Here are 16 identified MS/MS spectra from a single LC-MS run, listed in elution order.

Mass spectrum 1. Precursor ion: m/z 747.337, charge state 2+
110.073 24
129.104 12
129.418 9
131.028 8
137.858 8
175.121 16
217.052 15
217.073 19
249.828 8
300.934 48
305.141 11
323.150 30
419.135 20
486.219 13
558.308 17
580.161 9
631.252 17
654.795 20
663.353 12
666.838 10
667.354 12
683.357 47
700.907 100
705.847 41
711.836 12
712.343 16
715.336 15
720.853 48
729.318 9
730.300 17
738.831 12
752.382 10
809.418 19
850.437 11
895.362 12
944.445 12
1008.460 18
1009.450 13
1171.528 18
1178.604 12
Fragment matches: 175.12: y1; 895.36: y7; 1008.46: y8; 1171.53: y9; 654.80: y10 2+; 323.15: b3; 486.22: b4; 305.14: b3-H2O; 715.34: p-CH4SO 2+; 738.83: p-NH3 2+; 110.07: imm(H)
Match: ANHYLNSEDM(ox)QR [90%]
Monoisotopic mass: 1492.6365 Da
Organism: Brochothrix thermosphacta

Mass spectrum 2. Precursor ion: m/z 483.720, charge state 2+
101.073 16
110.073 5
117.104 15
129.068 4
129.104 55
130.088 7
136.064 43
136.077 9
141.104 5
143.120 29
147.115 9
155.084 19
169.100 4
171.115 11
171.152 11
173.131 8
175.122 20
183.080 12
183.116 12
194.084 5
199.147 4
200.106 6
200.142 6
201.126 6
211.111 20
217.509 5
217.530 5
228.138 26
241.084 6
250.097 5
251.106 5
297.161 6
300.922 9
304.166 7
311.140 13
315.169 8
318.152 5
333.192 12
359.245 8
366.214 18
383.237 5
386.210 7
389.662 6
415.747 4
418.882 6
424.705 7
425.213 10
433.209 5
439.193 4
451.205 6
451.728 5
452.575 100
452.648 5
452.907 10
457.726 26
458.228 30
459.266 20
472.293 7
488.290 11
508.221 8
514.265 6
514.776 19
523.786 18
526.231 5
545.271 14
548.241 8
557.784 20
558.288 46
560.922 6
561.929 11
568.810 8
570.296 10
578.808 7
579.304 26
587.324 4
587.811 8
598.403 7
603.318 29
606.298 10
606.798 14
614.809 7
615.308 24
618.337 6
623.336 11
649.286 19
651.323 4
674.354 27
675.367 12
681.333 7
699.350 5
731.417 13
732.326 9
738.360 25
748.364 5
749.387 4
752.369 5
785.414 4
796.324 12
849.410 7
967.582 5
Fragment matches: 175.12: y1; 304.17: y2; 433.21: y3; 548.24: y4; 649.29: y5; 796.32: y6; 171.12: b2; 318.15: b3; 732.33: y6-CH4SO; 389.66: y6-H2O 2+; 143.12: a2
Match: GLM(ox)TDEER [90%]
Monoisotopic mass: 965.4124 Da
Organism: Brochothrix thermosphacta

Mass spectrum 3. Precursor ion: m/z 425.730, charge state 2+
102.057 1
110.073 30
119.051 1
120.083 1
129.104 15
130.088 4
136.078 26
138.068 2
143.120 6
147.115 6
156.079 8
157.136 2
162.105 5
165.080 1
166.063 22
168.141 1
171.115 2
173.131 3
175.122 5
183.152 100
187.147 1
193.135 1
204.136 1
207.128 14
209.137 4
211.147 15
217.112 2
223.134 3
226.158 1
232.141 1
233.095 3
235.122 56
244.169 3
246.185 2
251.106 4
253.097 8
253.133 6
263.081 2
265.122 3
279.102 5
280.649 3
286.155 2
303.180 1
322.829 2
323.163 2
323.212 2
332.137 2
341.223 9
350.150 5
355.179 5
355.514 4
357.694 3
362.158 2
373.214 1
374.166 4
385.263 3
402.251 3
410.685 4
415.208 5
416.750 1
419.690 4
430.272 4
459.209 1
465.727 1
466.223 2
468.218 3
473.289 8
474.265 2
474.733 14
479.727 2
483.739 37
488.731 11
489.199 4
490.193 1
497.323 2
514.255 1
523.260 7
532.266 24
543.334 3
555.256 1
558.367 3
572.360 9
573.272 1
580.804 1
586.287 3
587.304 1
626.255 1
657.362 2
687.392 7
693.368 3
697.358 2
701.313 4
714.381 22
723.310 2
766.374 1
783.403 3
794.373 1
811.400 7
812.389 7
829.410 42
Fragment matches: 175.12: y1; 303.18: y2; 402.25: y3; 473.29: y4; 572.36: y5; 687.39: y6; 279.10: b2; 286.16: y2-NH3; 251.11: a2; 136.08: imm(Y)
Match: YDVAVQR [90%]
Monoisotopic mass: 849.4345 Da
Organism: Brochothrix thermosphacta

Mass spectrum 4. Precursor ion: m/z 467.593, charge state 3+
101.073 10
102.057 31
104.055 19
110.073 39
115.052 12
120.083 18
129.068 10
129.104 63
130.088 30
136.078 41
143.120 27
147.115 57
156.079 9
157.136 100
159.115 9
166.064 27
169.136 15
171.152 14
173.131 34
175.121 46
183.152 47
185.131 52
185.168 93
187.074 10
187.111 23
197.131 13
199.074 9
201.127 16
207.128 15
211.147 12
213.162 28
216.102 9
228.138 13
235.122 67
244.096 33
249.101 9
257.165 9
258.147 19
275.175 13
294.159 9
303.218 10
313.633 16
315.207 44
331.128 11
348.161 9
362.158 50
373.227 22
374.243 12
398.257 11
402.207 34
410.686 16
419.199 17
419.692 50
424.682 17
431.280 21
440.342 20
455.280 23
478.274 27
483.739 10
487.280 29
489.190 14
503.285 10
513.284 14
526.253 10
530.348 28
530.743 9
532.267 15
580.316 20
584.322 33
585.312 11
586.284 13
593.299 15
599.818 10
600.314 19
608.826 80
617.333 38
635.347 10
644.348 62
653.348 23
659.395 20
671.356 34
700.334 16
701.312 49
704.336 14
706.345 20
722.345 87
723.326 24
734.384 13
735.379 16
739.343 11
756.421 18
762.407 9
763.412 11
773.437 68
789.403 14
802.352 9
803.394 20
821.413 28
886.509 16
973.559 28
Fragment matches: 175.12: y1; 303.22: y2; 431.28: y3; 530.35: y4; 659.40: y5; 773.44: y6; 973.56: y8; 487.28: y8 2+; 580.32: y10 2+; 608.83: y11 2+; 644.35: y12 2+; 185.13: b2; 257.17: y4-NH3 2+; 478.27: y8-H2O 2+; 599.82: y11-H2O 2+; 600.31: y11-NH3 2+; 157.14: a2; 244.10: internal-GGE; 331.13: internal-GGES; 101.07: imm(Q); 102.06: imm(E)
Match: LAGGESLNEVQKR [99%]
Monoisotopic mass: 1399.7419 Da
Looks chimeric with: LVEDYPAK, 2+, precursor 467.76. Ions: 147.12: y1; 213.16: b2; 315.21: y3; 593.30: y5; 722.35: y6; 821.41: y7

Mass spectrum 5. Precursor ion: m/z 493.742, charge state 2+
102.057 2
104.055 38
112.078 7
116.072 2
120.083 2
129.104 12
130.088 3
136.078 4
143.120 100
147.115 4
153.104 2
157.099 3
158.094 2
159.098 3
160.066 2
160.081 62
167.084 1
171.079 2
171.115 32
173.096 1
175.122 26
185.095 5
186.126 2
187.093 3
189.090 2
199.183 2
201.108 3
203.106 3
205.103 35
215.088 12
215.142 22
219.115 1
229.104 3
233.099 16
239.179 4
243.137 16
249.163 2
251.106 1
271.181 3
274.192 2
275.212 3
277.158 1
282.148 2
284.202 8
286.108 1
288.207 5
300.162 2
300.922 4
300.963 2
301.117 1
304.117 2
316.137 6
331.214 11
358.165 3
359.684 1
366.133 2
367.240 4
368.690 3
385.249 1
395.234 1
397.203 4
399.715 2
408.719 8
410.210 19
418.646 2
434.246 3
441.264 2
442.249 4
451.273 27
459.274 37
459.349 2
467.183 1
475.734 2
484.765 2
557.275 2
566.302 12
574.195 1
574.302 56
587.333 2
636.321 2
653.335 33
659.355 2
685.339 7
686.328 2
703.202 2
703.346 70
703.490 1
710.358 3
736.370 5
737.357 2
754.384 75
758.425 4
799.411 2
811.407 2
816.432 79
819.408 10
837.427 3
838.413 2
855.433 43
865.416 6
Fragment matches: 175.12: y1; 288.21: y2; 451.27: y3; 566.30: y4; 653.34: y5; 754.38: y6; 855.43: y7; 233.10: b2; 158.09: y1-NH3; 271.18: y2-NH3; 434.25: y3-NH3; 736.37: y6-H2O; 737.36: y6-NH3; 368.69: y6-H2O 2+; 837.43: y7-H2O; 838.41: y7-NH3; 215.09: b2-H2O; 316.14: b3-H2O; 205.10: a2; 286.11: internal-TSD-H2O; 304.12: internal-TSD; 366.13: internal-SDY; 467.18: internal-TSDY; 104.06: imm(M); 136.08: imm(Y)
Match: MTTSDYLR [99%]
Monoisotopic mass: 985.4539 Da
Organism: Brochothrix thermosphacta

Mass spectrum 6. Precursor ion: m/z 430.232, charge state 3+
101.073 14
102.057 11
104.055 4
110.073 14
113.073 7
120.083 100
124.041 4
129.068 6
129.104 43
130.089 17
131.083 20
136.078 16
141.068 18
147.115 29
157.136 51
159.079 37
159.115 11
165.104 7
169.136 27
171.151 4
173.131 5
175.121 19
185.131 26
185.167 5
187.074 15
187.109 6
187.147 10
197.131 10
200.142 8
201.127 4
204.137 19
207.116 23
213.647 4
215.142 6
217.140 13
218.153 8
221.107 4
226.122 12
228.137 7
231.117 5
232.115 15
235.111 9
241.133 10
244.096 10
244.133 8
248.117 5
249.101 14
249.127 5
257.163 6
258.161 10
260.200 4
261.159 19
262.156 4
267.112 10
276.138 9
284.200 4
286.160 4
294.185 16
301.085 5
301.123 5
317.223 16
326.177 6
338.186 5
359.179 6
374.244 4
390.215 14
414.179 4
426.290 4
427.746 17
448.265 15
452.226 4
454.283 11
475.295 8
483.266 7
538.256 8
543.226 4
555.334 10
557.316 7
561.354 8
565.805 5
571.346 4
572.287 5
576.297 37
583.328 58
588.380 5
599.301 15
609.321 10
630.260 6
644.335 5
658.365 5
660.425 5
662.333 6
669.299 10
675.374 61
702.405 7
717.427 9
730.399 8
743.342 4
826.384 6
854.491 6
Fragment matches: 147.12: y1; 261.16: y2; 131.08: y2 2+; 374.24: y3; 475.30: y4; 588.38: y5; 717.43: y6; 854.49: y7; 427.75: y7 2+; 565.81: y9 2+; 609.32: y10 2+; 159.08: b2; 129.10: y1-H2O; 130.09: y1-NH3; 244.13: y2-NH3; 483.27: y8-H2O 2+; 141.07: b2-H2O; 543.23: internal-FEHE; 102.06: imm(E); 110.07: imm(H); 120.08: imm(F)
Match: ASFEHEITINK [90%]
Monoisotopic mass: 1287.6459 Da
Organism: Brochothrix thermosphacta

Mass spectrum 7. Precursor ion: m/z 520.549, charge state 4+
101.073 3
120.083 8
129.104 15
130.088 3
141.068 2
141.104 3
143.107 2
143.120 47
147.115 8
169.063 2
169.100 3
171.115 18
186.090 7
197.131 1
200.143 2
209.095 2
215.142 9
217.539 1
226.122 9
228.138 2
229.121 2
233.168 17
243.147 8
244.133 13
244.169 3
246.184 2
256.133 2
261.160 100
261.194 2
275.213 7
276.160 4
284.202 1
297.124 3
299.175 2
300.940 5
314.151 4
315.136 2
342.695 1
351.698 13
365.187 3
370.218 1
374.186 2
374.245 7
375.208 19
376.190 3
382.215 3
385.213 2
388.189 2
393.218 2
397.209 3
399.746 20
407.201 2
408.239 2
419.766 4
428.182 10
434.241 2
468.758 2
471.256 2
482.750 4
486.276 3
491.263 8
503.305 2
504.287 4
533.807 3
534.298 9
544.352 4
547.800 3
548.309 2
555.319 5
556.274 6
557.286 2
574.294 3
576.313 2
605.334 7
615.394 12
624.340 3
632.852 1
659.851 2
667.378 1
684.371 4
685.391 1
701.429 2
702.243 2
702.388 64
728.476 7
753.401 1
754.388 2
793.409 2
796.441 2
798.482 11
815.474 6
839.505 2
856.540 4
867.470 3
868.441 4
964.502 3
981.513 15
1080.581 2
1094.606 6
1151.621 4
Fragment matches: 147.12: y1; 275.21: y2; 534.30: y5; 605.33: y6; 702.39: y7; 351.70: y7 2+; 815.47: y8; 408.24: y8 2+; 171.12: b2; 284.20: b3; 1151.62: b11; 576.31: b11 2+; 632.85: b12 2+; 129.10: y1-H2O; 130.09: y1-NH3; 684.37: y7-H2O; 342.70: y7-H2O 2+; 624.34: b6-NH3; 143.12: a2; 256.13: internal-PAS; 297.12: internal-EAN-H2O; 299.18: internal-ANI; 315.14: internal-EAN; 388.19: internal-SGDK; 428.18: internal-PASGD
Match: AVLDNKPVEANILPASGDKK [90%]
Monoisotopic mass: 2078.1372 Da
Organism: Brochothrix thermosphacta

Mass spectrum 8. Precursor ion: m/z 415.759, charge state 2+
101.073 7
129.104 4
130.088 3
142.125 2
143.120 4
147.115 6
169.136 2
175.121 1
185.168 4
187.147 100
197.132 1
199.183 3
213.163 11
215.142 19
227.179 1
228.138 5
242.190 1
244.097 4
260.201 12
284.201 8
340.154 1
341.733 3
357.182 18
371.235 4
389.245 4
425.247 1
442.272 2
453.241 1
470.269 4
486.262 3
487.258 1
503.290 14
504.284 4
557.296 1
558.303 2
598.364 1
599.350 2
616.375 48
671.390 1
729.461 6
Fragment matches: 147.12: y1; 260.20: y2; 389.25: y3; 503.29: y4; 616.38: y5; 729.46: y6; 215.14: b2; 442.27: b4; 129.10: y1-H2O; 130.09: y1-NH3; 242.19: y2-H2O; 371.24: y3-H2O; 486.26: y4-NH3; 598.36: y5-H2O; 599.35: y5-NH3; 197.13: b2-H2O; 425.25: b4-NH3; 187.15: a2; 199.18: internal-LI-CO; 227.18: internal-LI; 228.14: internal-IN; 244.10: internal-NE; 357.18: internal-INE; 470.27: internal-LINE
Match: TLINELK [99%]
Monoisotopic mass: 829.4909 Da
Organism: Brochothrix thermosphacta

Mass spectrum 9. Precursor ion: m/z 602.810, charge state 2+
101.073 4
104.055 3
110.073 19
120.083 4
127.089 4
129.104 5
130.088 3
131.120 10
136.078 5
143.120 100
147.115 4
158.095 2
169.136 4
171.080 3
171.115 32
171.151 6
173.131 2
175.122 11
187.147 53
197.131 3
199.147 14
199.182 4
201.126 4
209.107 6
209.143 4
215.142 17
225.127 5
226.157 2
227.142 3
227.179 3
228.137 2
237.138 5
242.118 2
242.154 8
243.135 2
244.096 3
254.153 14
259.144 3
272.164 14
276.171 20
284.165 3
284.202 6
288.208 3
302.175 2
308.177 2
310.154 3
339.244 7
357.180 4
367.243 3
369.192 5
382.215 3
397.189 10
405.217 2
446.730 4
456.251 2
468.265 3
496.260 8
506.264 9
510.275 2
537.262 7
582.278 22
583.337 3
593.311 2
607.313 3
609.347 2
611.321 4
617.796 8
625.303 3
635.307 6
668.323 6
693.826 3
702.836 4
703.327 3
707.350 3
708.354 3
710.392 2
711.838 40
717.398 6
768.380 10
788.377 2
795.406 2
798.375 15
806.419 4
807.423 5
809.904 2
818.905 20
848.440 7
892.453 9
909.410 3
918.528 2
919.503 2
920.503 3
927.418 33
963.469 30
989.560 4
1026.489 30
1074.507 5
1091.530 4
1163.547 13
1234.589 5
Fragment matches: 175.12: y1; 288.21: y2; 717.40: y6; 848.44: y7; 963.47: y8; 1091.53: y9; 242.15: b2; 357.18: b3; 158.10: y1-NH3; 1074.51: y9-NH3; 537.26: y9-H2O 2+; 225.13: b2-NH3; 101.07: imm(Q); 104.06: imm(M)
Match: IQDMDNSLLR [90%]
Monoisotopic mass: 1203.5918 Da
Looks chimeric with: GITISTAHVEYETETR, 3+, precursor 602.98. Ions: 171.12: b2; 272.16: b3; 276.17: y2; 405.22: y3; 506.26: y4; 635.31: y5; 798.38: y6; 927.42: y7; 1026.49: y8; 1163.55: y9; 1234.59: y10

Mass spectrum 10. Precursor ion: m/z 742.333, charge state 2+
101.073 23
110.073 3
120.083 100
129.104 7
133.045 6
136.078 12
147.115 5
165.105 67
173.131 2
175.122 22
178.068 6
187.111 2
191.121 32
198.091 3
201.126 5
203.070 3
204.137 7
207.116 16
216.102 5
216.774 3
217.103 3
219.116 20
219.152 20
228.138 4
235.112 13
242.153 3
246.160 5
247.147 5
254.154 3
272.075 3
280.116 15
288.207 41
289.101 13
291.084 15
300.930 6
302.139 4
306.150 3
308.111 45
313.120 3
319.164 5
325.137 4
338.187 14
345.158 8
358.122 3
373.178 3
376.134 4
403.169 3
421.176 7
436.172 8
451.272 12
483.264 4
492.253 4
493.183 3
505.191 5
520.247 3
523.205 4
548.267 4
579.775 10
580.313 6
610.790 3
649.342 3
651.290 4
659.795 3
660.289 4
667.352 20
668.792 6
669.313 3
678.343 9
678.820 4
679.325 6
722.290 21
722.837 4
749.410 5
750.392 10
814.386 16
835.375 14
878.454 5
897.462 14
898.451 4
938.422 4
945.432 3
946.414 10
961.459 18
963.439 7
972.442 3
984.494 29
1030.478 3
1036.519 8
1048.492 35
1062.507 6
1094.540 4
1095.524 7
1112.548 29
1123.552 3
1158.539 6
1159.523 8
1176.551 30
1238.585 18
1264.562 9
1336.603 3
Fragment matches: 175.12: y1; 338.19: y2; 451.27: y3; 580.31: y4; 667.35: y5; 814.39: y6; 961.46: y7; 1048.49: y8; 1176.55: y9; 668.79: y10 2+; 308.11: b2; 436.17: b3; 523.21: b4; 649.34: y5-H2O; 750.39: y6-CH4SO; 897.46: y7-CH4SO; 984.49: y8-CH4SO; 1030.48: y8-H2O; 1112.55: y9-CH4SO; 1158.54: y9-H2O; 1159.52: y9-NH3; 579.78: y9-H2O 2+; 659.80: y10-H2O 2+; 660.29: y10-NH3 2+; 505.19: b4-H2O; 280.12: a2; 358.12: internal-C(cam)QS-H2O; 376.13: internal-C(cam)QS; 101.07: imm(Q); 120.08: imm(F); 133.05: imm(C(cam)); 136.08: imm(Y)
Match: FC(cam)QSFM(ox)SELYR [99%]
Monoisotopic mass: 1482.6272 Da
Organism: Brochothrix thermosphacta

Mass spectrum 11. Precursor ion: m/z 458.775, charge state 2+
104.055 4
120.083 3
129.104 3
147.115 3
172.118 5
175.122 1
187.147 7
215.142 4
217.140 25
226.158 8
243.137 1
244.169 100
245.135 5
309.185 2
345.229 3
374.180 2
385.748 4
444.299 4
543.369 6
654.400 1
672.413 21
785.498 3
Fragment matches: 175.12: y1; 345.23: y3; 444.30: y4; 543.37: y5; 672.41: y6; 785.50: y7; 245.14: b2; 374.18: b3; 654.40: y6-H2O; 217.14: a2; 104.06: imm(M)
Match: MIEVVGIR [99%]
Monoisotopic mass: 915.5212 Da

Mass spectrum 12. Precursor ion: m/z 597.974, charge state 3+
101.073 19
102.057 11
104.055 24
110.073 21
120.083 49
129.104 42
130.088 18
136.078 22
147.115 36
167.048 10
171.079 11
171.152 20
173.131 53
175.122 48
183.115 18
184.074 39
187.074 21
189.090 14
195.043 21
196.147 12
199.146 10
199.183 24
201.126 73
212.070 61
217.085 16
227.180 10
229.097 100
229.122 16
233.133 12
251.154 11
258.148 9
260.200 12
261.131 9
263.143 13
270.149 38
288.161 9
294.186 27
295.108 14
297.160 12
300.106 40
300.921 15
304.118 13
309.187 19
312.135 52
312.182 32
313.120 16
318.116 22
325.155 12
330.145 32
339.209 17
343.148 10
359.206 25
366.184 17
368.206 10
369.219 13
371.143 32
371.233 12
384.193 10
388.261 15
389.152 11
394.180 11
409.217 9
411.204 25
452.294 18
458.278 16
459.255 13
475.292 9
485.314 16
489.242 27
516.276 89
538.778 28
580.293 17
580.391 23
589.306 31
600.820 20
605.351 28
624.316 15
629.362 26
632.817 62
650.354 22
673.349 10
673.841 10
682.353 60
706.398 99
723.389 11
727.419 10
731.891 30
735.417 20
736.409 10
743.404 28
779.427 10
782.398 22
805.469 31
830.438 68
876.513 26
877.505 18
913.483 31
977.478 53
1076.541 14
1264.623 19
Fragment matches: 175.12: y1; 312.18: y2; 459.26: y3; 516.28: y4; 629.36: y5; 743.40: y6; 830.44: y7; 977.48: y8; 489.24: y8 2+; 1076.54: y9; 538.78: y9 2+; 589.31: y10 2+; 1264.62: y11; 632.82: y11 2+; 682.35: y12 2+; 731.89: y13 2+; 229.10: b2; 330.15: b3; 913.48: y8-CH4SO; 580.29: y10-H2O 2+; 600.82: y11-CH4SO 2+; 650.35: y12-CH4SO 2+; 673.35: y12-H2O 2+; 673.84: y12-NH3 2+; 212.07: b2-NH3; 312.14: b3-H2O; 313.12: b3-NH3; 411.20: b4-H2O; 171.08: internal-ST-H2O; 171.15: internal-VV-CO; 173.13: internal-TV-CO; 183.12: internal-TV-H2O; 189.09: internal-ST; 199.15: internal-VV; 201.13: internal-TV; 270.15: internal-VST-H2O; 288.16: internal-VST; 104.06: imm(M); 110.07: imm(H); 120.08: imm(F)
Match: NNTVVSTVM(ox)SNLGFHR [99%]
Monoisotopic mass: 1790.8734 Da
Organism: Brochothrix thermosphacta
Looks chimeric with: EGMAVTFVSPR, 2+, precursor 597.31. Ions: 187.07: b2; 318.12: b3; 359.21: y3; 389.15: b4; 458.28: y4; 605.35: y5; 706.40: y6; 805.47: y7

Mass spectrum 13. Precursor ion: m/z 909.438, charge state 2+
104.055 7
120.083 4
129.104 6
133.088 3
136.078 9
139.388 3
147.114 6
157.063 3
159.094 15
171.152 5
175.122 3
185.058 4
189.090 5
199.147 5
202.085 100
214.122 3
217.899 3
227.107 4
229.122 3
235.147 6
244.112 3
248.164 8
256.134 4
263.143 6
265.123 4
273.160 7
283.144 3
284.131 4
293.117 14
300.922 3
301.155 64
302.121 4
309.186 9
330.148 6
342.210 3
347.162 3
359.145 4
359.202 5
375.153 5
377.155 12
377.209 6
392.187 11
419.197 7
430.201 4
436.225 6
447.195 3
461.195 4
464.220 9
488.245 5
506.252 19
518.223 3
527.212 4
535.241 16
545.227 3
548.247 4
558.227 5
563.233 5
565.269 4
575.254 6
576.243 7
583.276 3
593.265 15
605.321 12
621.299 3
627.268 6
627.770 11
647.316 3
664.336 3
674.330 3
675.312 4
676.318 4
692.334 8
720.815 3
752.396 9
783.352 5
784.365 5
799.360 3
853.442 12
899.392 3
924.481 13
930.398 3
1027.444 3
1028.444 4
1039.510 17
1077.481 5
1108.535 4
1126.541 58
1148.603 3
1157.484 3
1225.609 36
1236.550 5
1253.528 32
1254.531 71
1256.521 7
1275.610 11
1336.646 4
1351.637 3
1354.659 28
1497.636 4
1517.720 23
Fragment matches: 147.11: y1; 248.16: y2; 377.21: y3; 506.25: y4; 605.32: y5; 752.40: y6; 853.44: y7; 924.48: y8; 1039.51: y9; 1126.54: y10; 1225.61: y11; 1354.66: y12; 1517.72: y13; 202.09: b2; 301.16: b3; 464.22: b4; 593.27: b5; 692.33: b6; 129.10: y1-H2O; 488.25: y4-H2O; 1108.54: y10-H2O; 1336.65: y12-H2O; 185.06: b2-NH3; 283.14: b3-H2O; 284.13: b3-NH3; 447.20: b4-NH3; 575.25: b5-H2O; 576.24: b5-NH3; 675.31: b6-NH3; 273.16: a3; 436.23: a4; 565.27: a5; 664.34: a6; 214.12: internal-NV; 229.12: internal-EV; 235.15: internal-VY-CO; 263.14: internal-VY; 265.12: internal-YE-CO; 293.12: internal-YE; 375.15: internal-SDAT; 392.19: internal-VYE; 120.08: imm(F); 136.08: imm(Y)
Match: SNVYEVSDATFVEETK [99%]
Monoisotopic mass: 1816.8367 Da
Organism: Brochothrix thermosphacta

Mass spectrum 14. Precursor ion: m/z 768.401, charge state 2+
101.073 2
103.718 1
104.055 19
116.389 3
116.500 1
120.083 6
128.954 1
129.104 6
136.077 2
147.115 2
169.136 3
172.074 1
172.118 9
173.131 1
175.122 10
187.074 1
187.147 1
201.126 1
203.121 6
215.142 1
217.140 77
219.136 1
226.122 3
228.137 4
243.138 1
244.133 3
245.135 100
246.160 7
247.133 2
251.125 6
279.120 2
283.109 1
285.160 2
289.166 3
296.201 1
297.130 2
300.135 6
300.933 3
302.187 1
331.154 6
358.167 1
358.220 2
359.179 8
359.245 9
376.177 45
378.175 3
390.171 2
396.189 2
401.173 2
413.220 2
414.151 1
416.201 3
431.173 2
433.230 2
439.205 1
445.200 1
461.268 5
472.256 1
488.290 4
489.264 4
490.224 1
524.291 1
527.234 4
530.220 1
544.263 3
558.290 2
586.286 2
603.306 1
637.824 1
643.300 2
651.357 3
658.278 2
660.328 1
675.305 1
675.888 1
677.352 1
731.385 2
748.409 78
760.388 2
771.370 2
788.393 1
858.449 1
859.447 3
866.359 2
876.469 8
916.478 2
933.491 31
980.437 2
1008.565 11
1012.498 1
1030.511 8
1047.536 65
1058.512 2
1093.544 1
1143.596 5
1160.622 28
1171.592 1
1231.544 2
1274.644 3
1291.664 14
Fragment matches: 175.12: y1; 246.16: y2; 359.25: y3; 488.29: y4; 651.36: y5; 748.41: y6; 876.47: y7; 933.49: y8; 1047.54: y9; 1160.62: y10; 1291.66: y11; 245.14: b2; 376.18: b3; 489.26: b4; 603.31: b5; 660.33: b6; 788.39: b7; 731.39: y6-NH3; 859.45: y7-NH3; 1030.51: y9-NH3; 1143.60: y10-NH3; 1274.64: y11-NH3; 637.82: y11-NH3 2+; 358.17: b3-H2O; 586.29: b5-NH3; 643.30: b6-NH3; 771.37: b7-NH3; 217.14: a2; 461.27: a4; 172.07: internal-NG; 215.14: internal-EI-CO; 226.12: internal-QP; 228.14: internal-IN; 243.14: internal-EI; 285.16: internal-ING; 300.14: internal-NGQ; 358.22: internal-LMI; 359.18: internal-MIN; 390.17: internal-PYE; 413.22: internal-INGQ; 416.20: internal-MING; 101.07: imm(Q); 104.06: imm(M); 136.08: imm(Y)
Match: MLMINGQPYEIAR [99%]
Monoisotopic mass: 1534.7636 Da
Organism: Brochothrix thermosphacta

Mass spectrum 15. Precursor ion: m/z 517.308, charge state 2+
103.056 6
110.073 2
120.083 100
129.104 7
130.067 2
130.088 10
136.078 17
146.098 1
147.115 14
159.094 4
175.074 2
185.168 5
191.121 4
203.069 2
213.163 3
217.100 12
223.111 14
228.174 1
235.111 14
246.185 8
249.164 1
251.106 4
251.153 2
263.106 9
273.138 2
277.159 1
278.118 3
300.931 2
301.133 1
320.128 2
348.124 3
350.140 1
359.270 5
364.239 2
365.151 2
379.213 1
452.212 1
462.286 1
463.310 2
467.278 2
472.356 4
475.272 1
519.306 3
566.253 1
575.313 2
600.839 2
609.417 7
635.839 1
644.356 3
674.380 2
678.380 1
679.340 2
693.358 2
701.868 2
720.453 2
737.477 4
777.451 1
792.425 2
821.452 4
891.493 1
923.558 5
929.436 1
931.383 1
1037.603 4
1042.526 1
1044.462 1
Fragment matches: 147.12: y1; 575.31: y5; 674.38: y6; 821.45: y7; 213.16: b2; 129.10: y1-H2O; 130.09: y1-NH3; 185.17: a2; 120.08: imm(F)
Match: VLFVLEDAK [98%]
Monoisotopic mass: 1032.5855 Da
Looks chimeric with: FDSYNWQHLLVK, 3+, precursor 517.27. Ions: 246.19: y2; 263.11: b2; 350.14: b3; 359.27: y3; 472.36: y4; 609.42: y5; 737.48: y6; 923.56: y7; 1037.60: y8

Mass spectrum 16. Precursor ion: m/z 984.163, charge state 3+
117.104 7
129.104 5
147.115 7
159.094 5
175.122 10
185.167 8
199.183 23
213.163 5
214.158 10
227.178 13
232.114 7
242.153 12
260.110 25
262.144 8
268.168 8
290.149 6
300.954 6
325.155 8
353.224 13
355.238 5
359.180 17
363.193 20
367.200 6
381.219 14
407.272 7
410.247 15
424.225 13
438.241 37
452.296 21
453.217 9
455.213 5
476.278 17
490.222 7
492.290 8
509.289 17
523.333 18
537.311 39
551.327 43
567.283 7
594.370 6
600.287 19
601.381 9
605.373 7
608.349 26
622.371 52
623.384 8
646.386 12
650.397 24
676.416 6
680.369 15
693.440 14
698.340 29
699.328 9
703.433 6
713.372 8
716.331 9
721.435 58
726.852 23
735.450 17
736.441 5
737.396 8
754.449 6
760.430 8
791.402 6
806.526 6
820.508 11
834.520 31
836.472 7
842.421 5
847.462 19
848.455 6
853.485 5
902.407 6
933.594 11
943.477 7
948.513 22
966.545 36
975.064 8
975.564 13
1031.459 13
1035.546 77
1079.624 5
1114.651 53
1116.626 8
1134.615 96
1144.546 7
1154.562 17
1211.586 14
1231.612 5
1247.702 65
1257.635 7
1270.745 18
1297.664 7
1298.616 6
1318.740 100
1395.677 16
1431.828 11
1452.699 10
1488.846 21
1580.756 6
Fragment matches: 175.12: y1; 290.15: y2; 453.22: y3; 600.29: y4; 713.37: y5; 842.42: y6; 1154.56: y9; 1211.59: y10; 1298.62: y11; 1395.68: y12; 698.34: y12 2+; 1452.70: y13; 726.85: y13 2+; 1580.76: y15; 227.18: b2; 1257.64: b10; 199.18: a2; 159.09: imm(W)
Match: IIPIEDNFWEIGAGPSGPNTEIFYDR [90%]
Monoisotopic mass: 2949.4185 Da
Organism: Brochothrix thermosphacta

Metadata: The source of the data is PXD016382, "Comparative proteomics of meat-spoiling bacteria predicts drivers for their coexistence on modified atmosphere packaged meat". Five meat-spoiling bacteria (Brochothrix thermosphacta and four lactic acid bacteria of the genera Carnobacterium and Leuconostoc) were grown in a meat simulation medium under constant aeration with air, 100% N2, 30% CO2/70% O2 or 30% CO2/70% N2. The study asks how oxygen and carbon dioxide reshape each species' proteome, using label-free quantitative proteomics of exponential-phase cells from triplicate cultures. The peptides come from proteins digested with trypsin. Fragmentation was carried out by HCD, with Q Exactive HF-X as the instrument.